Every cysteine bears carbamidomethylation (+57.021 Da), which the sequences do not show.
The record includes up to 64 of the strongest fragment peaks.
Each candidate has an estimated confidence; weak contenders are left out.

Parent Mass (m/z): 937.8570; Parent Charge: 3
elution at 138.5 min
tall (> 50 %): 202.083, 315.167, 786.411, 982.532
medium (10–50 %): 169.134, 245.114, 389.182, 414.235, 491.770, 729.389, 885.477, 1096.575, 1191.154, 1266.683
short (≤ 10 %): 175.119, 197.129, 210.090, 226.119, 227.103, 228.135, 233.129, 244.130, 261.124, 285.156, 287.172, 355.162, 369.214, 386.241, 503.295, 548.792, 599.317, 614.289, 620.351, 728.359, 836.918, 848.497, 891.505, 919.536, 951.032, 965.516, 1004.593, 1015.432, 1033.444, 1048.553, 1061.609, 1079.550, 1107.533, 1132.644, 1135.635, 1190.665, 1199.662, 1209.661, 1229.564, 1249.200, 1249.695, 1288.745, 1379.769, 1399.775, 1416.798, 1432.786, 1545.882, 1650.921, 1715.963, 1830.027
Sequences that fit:
1) SNLVQGVNVHLGTLIGLNPVGPESQIR - confident
Elemental formula: C123H207N37O38 | Monoisotopic mass: 2810.5403 Da | Mass error: +3.2 ppm | Intensity explained: 77% | Protein's organism: Homo sapiens | Precursor neutral mass: 2810.549 Da | Order not fixed by the main ion series: S1-N2, V7-V9, G12-L14, P22-E23, S24-I26
Annotated peaks:
169.134  PV-CO internal
175.119  y1
197.129  PV internal
202.083  b2
227.103  PE internal
228.135  NL internal
285.156  VQG internal
287.172  a3
315.167  b3
386.241  a4
414.235  b4
491.770  y9^2+
503.295  y4
548.792  y10^2+
599.317  b6
729.389  y6
786.411  y7
885.477  y8
951.032  y18^2+
982.532  y9
1048.553  b10
1079.550  y10-NH3
1096.575  y10
1135.635  y22^2+
1190.665  y23-H2O^2+
1191.154  y23-NH3^2+
1199.662  y23^2+
1209.661  y11
1249.200  y24^2+
1249.695  y24^2+ M+1
1266.683  y12
1379.769  y13
1432.786  b14
1545.882  b15
1650.921  y16
1830.027  b18

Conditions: Sample source (organism): Homo sapiens. Conditions of this sample: material: stimulated saliva; extract: LysC and trypsin digest; method: nano-LC C18 reversed phase, Q Exactive HF, top12 DDA HCD. Note that fragmentation was by HCD.